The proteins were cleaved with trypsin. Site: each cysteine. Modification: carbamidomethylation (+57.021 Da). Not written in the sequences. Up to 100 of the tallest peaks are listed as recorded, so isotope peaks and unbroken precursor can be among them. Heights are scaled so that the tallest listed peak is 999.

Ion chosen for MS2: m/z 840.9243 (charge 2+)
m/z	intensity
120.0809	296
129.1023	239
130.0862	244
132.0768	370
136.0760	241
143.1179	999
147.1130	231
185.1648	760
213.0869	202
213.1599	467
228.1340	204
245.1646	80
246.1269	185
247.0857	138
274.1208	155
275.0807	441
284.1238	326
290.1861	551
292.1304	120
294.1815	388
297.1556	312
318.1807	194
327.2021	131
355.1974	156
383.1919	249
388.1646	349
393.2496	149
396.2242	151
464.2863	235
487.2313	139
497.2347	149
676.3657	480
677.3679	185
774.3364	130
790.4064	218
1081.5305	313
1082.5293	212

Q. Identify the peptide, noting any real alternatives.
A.
- VLNCLYQNPDAVFK: 99%

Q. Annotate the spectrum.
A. {"120.0809": "F immonium", "129.1023": "y1-18", "130.0862": "y1-17", "136.0760": "Y immonium", "147.1130": "y1", "185.1648": "a2", "213.0869": "internal PD", "213.1599": "b2", "228.1340": "internal LN", "246.1269": "internal CL-28", "247.0857": "internal NC-28", "274.1208": "internal CL", "275.0807": "internal NC", "284.1238": "internal PDA", "292.1304": "internal YQ", "294.1815": "y2", "318.1807": "internal AVF", "327.2021": "b3", "383.1919": "internal PDAV", "388.1646": "internal LNC", "393.2496": "y3", "464.2863": "y4", "487.2313": "b4", "676.3657": "y6", "677.3679": "y6 13C", "790.4064": "y7", "1081.5305": "y9", "1082.5293": "y9 13C"}

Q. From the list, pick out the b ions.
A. b2, b3 and b4.